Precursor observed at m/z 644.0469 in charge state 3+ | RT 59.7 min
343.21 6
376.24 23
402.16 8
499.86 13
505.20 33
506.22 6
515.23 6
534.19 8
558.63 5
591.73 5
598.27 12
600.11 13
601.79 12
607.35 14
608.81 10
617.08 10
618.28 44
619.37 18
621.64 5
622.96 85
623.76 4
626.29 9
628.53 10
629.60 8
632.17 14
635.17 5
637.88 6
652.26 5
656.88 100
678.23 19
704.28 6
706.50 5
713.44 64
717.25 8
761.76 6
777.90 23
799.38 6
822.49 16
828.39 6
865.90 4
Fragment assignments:
343.21,b1
376.24,y1
499.86,b7++
505.20,y2
506.22,y2 iso1
534.19,b8-H2O++
598.27,b9-H2O++
607.35,b9++
618.28,y3
619.37,y3 iso1
656.88,b10++
704.28,b11-H2O++
713.44,b11++
717.25,y4
777.90,b12++
828.39,y5-NH3
Putative peptide: [+229.1629]-IPVTEQTSQVIEK[+229.1629]
How sure: high, 90%
Also possible: none close
Monoisotopic mass: 1929.1188 Da | Precursor error: +0.0 ppm | Explained intensity: 58% | Protein: Endoplasmic reticulum junction formation protein lunapark (Lnpk, Q7TQ95)

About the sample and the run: The biological source of the sample is Mus musculus. Protein digestion was performed with trypsin. Fragmentation technique: CID. Fragments were measured at unit resolution, so match them within 0.5 m/z.